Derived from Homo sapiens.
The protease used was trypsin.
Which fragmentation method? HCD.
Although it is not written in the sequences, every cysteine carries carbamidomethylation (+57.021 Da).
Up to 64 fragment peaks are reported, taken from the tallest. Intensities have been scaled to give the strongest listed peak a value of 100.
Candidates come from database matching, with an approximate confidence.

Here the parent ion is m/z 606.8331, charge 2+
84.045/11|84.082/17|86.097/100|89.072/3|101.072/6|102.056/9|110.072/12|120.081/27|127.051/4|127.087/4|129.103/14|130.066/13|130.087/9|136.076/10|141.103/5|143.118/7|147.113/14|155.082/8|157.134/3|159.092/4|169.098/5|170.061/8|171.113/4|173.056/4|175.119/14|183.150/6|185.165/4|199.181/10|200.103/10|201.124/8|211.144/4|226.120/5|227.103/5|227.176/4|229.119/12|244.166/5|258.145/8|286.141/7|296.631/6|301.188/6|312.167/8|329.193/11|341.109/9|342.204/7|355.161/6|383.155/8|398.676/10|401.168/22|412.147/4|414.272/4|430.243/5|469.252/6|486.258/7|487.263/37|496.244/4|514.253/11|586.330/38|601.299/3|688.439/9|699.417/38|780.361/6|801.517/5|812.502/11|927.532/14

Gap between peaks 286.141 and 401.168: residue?
It works out to 115.027, which fits aspartate (D) (residue mass 115.027).

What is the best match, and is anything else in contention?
{"N[Deamidated]GIDILVGTPGR": "confident"}

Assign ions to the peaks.
86.097 [L/I immonium]; 127.087 [internal PG-CO]; 143.118 [internal GI-CO]; 155.082 [internal PG]; 171.113 [internal GI]; 173.056 [b2+]; 175.119 [y1+]; 199.181 [internal IL-CO]; 201.124 [internal ID-CO]; 227.176 [internal IL]; 229.119 [internal ID]; 258.145 [a3+]; 286.141 [b3+]; 312.167 [y3-NH3+]; 329.193 [y3+]; 342.204 [internal IDI]; 383.155 [b4-H2O+]; 401.168 [b4+]; 430.243 [y4+]; 469.252 [y5-H2O+]; 486.258 [a5+]; 487.263 [y5+]; 496.244 [b5-H2O+]; 514.253 [b5+]; 586.330 [y6+]; 699.417 [y7+]; 812.502 [y8+]; 927.532 [y9+]

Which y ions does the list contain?
y1, y3, y4, y5, y6, y7, y8 and y9.